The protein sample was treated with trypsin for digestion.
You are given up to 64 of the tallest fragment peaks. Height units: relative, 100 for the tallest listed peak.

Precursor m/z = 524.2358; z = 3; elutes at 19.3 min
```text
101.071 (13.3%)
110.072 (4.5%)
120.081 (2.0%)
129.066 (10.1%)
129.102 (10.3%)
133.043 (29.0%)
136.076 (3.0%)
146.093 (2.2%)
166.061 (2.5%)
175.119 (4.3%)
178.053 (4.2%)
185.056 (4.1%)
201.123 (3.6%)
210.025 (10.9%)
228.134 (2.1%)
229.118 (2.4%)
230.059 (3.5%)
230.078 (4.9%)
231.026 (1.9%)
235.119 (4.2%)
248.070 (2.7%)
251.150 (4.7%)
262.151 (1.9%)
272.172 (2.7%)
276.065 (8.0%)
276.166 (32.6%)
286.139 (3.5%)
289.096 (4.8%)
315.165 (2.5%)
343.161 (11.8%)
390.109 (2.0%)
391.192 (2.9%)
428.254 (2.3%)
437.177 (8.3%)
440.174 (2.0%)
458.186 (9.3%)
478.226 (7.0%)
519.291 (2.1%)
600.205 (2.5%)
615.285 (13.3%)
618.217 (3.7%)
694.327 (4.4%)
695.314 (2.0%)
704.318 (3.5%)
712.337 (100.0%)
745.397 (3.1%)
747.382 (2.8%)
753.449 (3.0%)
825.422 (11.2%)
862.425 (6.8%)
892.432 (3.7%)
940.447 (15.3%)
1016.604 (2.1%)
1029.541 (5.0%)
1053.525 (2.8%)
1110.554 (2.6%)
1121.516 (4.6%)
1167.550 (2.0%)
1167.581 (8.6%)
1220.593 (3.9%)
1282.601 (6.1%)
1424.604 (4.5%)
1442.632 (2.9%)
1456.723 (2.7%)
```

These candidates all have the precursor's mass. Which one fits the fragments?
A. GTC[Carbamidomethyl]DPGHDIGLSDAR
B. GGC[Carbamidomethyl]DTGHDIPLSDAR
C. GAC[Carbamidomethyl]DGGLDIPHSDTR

Result: C, GAC[Carbamidomethyl]DGGLDIPHSDTR.

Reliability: secure
Fragment annotation: 175.119 -> y1; 276.166 -> y2; 391.192 -> y3; 478.226 -> y4; 615.285 -> y5; 712.337 -> y6; 825.422 -> y7; 940.447 -> y8; 1053.525 -> y9; 1110.554 -> y10; 1167.581 -> y11; 1282.601 -> y12; 1442.632 -> y13; 129.066 -> b2; 289.096 -> b3; 694.327 -> y6-H2O; 695.314 -> y6-NH3; 101.071 -> a2; 201.123 -> int LD-CO; 228.134 -> int GGL; 229.118 -> int LD; 230.078 -> int DGG; 235.119 -> int PH; 248.070 -> int C[Carbamidomethyl]D-CO; 276.065 -> int C[Carbamidomethyl]D; 286.139 -> int GLD; 343.161 -> int DGGL; 390.109 -> int C[Carbamidomethyl]DGG; 437.177 -> int PHSD; 110.072 -> imm H; 133.043 -> imm C(cam)